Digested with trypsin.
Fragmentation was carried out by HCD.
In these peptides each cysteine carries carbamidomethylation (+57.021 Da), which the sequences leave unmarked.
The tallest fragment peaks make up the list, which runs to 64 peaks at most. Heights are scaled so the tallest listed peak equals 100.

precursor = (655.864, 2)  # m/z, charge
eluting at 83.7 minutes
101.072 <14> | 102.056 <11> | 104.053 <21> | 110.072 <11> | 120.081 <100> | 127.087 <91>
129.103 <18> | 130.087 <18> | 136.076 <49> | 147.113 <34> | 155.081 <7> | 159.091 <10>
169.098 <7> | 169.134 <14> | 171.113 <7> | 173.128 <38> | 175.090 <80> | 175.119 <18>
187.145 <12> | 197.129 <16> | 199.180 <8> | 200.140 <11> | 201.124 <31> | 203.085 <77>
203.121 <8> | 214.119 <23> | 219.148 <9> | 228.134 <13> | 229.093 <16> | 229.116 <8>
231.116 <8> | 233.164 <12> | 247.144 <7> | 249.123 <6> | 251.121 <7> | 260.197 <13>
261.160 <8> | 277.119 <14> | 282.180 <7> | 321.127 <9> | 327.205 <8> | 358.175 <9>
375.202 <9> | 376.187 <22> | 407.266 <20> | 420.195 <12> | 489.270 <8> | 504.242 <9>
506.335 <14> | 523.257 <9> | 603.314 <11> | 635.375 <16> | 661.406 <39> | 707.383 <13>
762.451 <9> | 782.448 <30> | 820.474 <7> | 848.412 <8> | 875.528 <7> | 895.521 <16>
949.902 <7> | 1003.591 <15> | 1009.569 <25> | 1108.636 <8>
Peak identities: 147.113 (y1), 260.197 (y2), 407.266 (y3), 506.335 (y4), 635.375 (y5), 782.448 (y6), 895.521 (y7), 1009.569 (y8), 1108.636 (y9), 203.085 (b2), 129.103 (y1-H2O), 130.087 (y1-NH3), 175.090 (a2), 327.205 (int(VNL)), 358.175 (int(FEV-H2O)), 375.202 (int(NLF)), 376.187 (int(FEV)), 489.270 (int(LFEV)), 504.242 (int(NLFE)), 523.257 (int(FEVF)), 102.056 (E immonium), 104.053 (M immonium), 120.081 (F immonium)
Rank 1: AMVNLFEVFIK, probability 0.99
Modifications: none
Molecular formula: C63H99N13O15S
Calculated mass: 1309.7104 Da
Matched intensity: 48%
Cleavages seen: 9 of 10
Precursor neutral mass: 1309.713 Da
Order not fixed by the main ion series: A1-M2